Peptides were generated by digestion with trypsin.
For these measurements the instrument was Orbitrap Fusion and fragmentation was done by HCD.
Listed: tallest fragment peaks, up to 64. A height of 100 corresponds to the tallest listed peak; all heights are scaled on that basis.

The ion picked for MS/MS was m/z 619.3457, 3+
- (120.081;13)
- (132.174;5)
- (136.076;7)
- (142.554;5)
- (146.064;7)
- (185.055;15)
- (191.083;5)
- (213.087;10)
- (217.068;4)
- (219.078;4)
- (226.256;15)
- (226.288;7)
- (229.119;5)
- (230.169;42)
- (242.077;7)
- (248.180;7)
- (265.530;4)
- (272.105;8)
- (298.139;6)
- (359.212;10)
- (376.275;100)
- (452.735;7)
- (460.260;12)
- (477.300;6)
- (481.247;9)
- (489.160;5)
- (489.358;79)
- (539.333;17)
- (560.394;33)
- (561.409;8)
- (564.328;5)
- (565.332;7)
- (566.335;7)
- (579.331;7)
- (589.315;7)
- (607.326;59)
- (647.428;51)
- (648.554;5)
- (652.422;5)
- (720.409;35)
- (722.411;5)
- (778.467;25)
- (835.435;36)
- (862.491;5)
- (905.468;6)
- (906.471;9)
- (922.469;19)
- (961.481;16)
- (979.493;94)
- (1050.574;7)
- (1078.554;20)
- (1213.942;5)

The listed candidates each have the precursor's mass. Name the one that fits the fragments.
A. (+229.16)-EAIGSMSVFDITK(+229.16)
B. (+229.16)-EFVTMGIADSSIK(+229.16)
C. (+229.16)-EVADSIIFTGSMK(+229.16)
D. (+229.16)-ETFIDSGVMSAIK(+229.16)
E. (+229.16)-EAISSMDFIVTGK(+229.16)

D: (+229.16)-ETFIDSGVMSAIK(+229.16). Matched b and y ion counts: 3 for A, 3 for B, 2 for C, 13 for D and 2 for E.

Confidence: 99%
Labelled peaks:
y1	376.275
y2	489.358
y3	560.394
y4	647.428
y5	778.467
b1	359.212
b2	460.260
b3	607.326
b4	720.409
b5	835.435
b6	922.469
b7	979.493
b8	1078.554
b3-H2O	589.315
b7-H2O	961.481
a3	579.331
int. MS-CO	191.083
int. MS	219.078
int. ID	229.119
immonium F	120.081
intact tag	230.169